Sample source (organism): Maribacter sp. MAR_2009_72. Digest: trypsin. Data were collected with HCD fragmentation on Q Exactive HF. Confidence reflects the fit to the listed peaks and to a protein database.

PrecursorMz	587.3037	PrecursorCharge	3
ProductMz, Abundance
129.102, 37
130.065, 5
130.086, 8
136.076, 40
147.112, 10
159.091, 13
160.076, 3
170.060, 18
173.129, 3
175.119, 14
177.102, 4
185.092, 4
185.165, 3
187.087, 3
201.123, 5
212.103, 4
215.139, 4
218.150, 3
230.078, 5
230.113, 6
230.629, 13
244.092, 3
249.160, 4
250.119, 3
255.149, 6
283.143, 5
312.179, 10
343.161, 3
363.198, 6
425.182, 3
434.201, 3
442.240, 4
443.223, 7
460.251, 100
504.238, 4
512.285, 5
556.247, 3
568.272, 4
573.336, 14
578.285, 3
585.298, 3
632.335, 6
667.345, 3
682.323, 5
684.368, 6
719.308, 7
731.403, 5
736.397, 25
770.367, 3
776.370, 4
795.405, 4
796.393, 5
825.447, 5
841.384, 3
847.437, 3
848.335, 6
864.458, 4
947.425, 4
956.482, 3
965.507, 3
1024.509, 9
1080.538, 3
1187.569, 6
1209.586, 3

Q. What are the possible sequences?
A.
- IKNYFETQYIPSTR | very high, 99%

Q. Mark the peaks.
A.
m/z 136.076: imm Y
m/z 175.119: y1
m/z 185.092: int PS
m/z 212.103: int TQ-H2O
m/z 230.113: int TQ
m/z 230.629: y4(2+)
m/z 363.198: y3
m/z 425.182: int NYF
m/z 442.240: y4-H2O
m/z 443.223: y4-NH3
m/z 460.251: y4
m/z 573.336: y5
m/z 736.397: y6
m/z 795.405: b6
m/z 847.437: y7-NH3
m/z 864.458: y7
m/z 965.507: y8
m/z 1024.509: b8
m/z 1187.569: b9

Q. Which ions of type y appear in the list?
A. y1, y3, y4, y5, y6, y7 and y8.

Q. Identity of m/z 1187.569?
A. The annotation at m/z 1187.569 is b9, which stands for the first 9 residues (IKNYFETQY), charge 1+.